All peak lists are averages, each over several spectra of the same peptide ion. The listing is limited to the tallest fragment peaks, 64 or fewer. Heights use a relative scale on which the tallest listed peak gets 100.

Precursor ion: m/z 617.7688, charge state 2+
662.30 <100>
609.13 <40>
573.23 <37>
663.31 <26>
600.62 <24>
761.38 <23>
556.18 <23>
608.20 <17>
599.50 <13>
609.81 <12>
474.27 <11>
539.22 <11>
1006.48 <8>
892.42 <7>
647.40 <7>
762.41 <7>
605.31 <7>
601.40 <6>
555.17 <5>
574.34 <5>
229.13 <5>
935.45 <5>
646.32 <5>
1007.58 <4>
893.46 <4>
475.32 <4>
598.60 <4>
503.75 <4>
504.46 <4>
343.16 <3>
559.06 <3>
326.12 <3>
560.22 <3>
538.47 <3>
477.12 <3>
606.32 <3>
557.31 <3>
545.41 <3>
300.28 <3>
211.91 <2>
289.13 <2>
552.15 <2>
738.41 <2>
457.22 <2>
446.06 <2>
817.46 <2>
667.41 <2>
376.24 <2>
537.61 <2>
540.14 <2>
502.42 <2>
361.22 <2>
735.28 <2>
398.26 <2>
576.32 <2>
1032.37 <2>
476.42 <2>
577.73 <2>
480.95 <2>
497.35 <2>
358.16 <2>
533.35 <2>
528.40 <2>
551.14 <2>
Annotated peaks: b2 = 229.13, y2 = 289.13, b3-NH3 = 326.12, b3 = 343.16, b4-NH3 = 457.22, b4 = 474.27, b4 M+1 = 475.32, y8^2 = 503.75, b5-H2O = 555.17, b5-NH3 = 556.18, b5-NH3 M+1 = 557.31, b5 = 573.23, b5 M+1 = 574.34, parent-H2O^2 = 609.13, y5 = 662.30, y5 M+1 = 663.31, y6 = 761.38, y6 M+1 = 762.41, b7 = 817.46, y7 = 892.42, y7 M+1 = 893.46, y8 = 1006.48, y8 M+1 = 1007.58
Proposed peptide: NNNMVPM(+15.99)ENR (confidence 99%)
Mods: oxidation on M7; Theoretical neutral mass: 1233.5230 Da; Bond coverage: 6 of 9

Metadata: The sample was obtained from Plasmodium falciparum. Which fragmentation method? CID. Fragment masses are of low resolution, good to about 0.5 m/z.